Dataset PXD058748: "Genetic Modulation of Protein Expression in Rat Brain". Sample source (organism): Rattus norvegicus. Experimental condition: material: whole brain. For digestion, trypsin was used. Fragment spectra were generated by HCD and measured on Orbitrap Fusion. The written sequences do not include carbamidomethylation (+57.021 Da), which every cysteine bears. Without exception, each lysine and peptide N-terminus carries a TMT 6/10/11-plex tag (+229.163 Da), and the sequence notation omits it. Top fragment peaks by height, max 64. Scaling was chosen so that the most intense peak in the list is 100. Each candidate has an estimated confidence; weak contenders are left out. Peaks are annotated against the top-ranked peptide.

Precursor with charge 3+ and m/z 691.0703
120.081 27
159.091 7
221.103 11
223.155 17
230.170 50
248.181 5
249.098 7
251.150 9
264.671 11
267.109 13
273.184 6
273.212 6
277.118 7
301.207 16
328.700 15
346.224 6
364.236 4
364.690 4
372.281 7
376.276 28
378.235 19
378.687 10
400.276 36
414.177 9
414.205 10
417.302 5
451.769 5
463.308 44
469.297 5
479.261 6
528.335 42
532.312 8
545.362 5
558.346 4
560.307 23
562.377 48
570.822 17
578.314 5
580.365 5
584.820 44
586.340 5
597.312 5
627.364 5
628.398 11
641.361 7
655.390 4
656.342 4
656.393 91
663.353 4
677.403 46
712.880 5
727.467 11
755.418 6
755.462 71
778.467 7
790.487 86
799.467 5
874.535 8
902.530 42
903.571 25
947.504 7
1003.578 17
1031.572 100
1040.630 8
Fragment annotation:
120.081 imm. F
223.155 y2-H2O 2+
230.170 intact tag
249.098 EH-H2O internal
251.150 HI internal
267.109 EH internal
273.212 a1
277.118 FE internal
301.207 b1
364.236 HIL internal
372.281 a2
376.276 y1
400.276 b2
414.177 FEH internal
463.308 y2
479.261 HILD internal
528.335 b3
562.377 y3
584.820 b8 2+
628.398 a4
641.361 b9 2+
656.393 b4
677.403 y4
727.467 a5
755.418 b11 2+
755.462 b5
790.487 y5
874.535 a6
902.530 b6
903.571 y6
1003.578 a7
1031.572 b7
1040.630 y7
Peptide: AVQQVFEHILDVSK
Estimated confidence: 99%
Modifications: only the fixed ones
Formula: C89[13C]8H157N21[15N]2O26
Theoretical neutral mass: 2070.1879 Da
Intensity explained: 80%
Backbone bonds with an ion: 13 of 13
Order not shown by the fragments: none